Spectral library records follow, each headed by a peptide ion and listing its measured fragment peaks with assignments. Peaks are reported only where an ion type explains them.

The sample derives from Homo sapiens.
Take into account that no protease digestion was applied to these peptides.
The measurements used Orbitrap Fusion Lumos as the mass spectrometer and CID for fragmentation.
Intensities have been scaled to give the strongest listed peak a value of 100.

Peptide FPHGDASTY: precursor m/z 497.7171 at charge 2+
182.081; 40.0 = y1+
245.128; 2.8 = b2+
265.118; 2.5 = y2-H2O+
283.129; 20.4 = y2+
370.161; 2.4 = y3+
382.187; 3.4 = b3+
398.174; 12.4 = b8-H2O++
407.181; 4.9 = b8++
554.237; 5.1 = b5+
625.273; 16.0 = b6+
694.295; 6.9 = b7-H2O+
712.305; 29.8 = b7+
795.342; 30.2 = b8-H2O+
813.353; 100.0 = b8+
Match probability: 99%

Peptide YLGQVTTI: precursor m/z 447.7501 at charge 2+
132.102; 2.0 = y1+
175.108; 2.0 = int. TT-CO
203.103; 9.3 = int. TT
215.139; 3.7 = y2-H2O+
233.149; 31.4 = y2+
249.160; 6.0 = a2+
277.154; 8.9 = b2+
316.186; 7.6 = y3-H2O+
334.197; 67.6 = y3+
415.255; 17.3 = y4-H2O+
462.235; 45.4 = b4+
544.276; 7.4 = b5-NH3+
561.303; 100.0 = b5+
600.335; 4.5 = y6-H2O+
618.346; 1.9 = y6+
644.342; 3.9 = b6-H2O+
645.329; 3.4 = b6-NH3+
662.351; 37.4 = b6+
745.389; 10.2 = b7-H2O+
763.399; 33.8 = b7+
Match probability: 99%

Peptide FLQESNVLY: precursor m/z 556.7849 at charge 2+
182.081; 26.3 = y1+
295.165; 19.9 = y2+
389.218; 3.5 = b3+
394.233; 5.8 = y3+
508.277; 8.3 = y4+
518.260; 7.6 = b4+
595.308; 6.3 = y5+
605.294; 7.6 = b5+
719.336; 11.8 = b6+
724.355; 5.6 = y6+
801.378; 4.9 = b7-NH3+
818.405; 40.6 = b7+
914.463; 15.4 = b8-NH3+
931.489; 100.0 = b8+
Match probability: 99%